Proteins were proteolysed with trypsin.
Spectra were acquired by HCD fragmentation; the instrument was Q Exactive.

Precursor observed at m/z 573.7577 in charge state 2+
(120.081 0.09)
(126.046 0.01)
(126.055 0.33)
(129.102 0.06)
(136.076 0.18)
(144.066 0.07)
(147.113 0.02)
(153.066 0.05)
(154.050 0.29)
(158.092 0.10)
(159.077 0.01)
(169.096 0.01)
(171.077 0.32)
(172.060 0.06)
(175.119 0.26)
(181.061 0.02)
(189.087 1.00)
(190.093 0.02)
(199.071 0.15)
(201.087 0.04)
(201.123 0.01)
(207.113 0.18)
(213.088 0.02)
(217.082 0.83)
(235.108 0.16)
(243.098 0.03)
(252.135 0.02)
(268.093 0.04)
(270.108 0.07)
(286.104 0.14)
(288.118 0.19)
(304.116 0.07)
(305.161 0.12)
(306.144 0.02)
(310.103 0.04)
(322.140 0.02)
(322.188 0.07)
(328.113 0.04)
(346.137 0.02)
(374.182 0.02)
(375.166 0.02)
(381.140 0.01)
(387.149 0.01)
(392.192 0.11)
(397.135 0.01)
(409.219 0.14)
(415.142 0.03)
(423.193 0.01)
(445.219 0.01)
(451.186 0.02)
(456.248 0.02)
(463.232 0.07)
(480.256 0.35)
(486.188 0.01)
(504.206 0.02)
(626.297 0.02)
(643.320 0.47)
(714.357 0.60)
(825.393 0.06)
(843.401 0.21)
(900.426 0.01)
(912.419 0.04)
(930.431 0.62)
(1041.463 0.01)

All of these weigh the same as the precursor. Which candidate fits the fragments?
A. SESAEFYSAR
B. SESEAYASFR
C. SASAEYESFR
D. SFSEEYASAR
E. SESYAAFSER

B
The b and y ion matches total 6 for A, 10 for B, 4 for C, 5 for D and 5 for E.

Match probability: 0.99
Labelled peaks:
* 120.081 = Imm-F
* 136.076 = Imm-Y
* 158.092 = y1-NH3+
* 159.077 = internal AS
* 175.119 = y1+
* 189.087 = a2+
* 199.071 = b2-H2O+
* 201.087 = internal EA
* 207.113 = internal AY-CO
* 217.082 = b2+
* 235.108 = internal AY
* 270.108 = internal SEA-H2O
* 286.104 = b3-H2O+
* 288.118 = internal SEA
* 304.116 = b3+
* 305.161 = y2-NH3+
* 306.144 = internal AYA
* 322.140 = internal YAS
* 322.188 = y2+
* 392.192 = y3-NH3+
* 409.219 = y3+
* 415.142 = b4-H2O+
* 451.186 = internal SEAY
* 463.232 = y4-NH3+
* 480.256 = y4+
* 486.188 = b5-H2O+
* 626.297 = y5-NH3+
* 643.320 = y5+
* 714.357 = y6+
* 825.393 = y7-H2O+
* 843.401 = y7+
* 912.419 = y8-H2O+
* 930.431 = y8+
* 1041.463 = y9-H2O+